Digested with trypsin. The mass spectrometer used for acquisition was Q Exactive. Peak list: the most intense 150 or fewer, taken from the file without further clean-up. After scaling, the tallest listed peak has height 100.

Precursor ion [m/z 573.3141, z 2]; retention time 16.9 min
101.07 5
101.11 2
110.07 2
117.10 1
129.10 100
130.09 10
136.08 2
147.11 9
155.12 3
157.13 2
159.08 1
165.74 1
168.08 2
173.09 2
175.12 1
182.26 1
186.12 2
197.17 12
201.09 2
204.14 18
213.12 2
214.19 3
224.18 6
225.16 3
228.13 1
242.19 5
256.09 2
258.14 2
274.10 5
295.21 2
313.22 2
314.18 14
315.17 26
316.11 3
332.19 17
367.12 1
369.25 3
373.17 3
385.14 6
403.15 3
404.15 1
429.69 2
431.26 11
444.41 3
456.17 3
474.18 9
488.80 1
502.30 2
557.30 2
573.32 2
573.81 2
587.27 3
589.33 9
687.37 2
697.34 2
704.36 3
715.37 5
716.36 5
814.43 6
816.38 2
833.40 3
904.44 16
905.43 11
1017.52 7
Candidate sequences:
  KLAEDSAVQGK (confidence 0.99)
Modifications: none; Calculated mass: 1144.6088 Da; Share of listed intensity explained: 79%; Bonds covered: 10 of 10; Protein match: Methyl-accepting chemotaxis protein (HMPREF9195_02195, A0AA87NPN1); Position in protein: 549-559; Neutral mass: 1144.614 Da; Order taken from the database: none
Marked peaks:
- 129.10: y1-H2O
- 315.17: y3-NH3
- 204.14: y2
- 332.19: y3
- 904.44: y9
- 314.18: y3-H2O
- 431.26: y4
- 130.09: y1-NH3
- 589.33: y6
- 147.11: y1
- 1017.52: y10
- 224.18: b2-H2O
- 814.43: b8
- 715.37: b7
- 274.10: int. DSA
- 242.19: b2
- 101.07: immonium Q
- 403.15: int. AEDS
- 225.16: b2-NH3
- 704.36: y7
- 833.40: y8
- 316.11: int. AED
- 373.17: int. DSAV
- 214.19: a2
- 256.09: int. DSA-H2O
- 101.11: a1
- 502.30: y5
- 557.30: b5
- 201.09: int. AE
- 687.37: a7
- 816.38: y8-NH3
- 186.12: y2-H2O
- 313.22: b3
- 295.21: b3-H2O
- 173.09: int. AE-CO
- 258.14: int. SAV
- 228.13: int. VQ
- 159.08: int. SA
- 404.15: int. AEDS isotope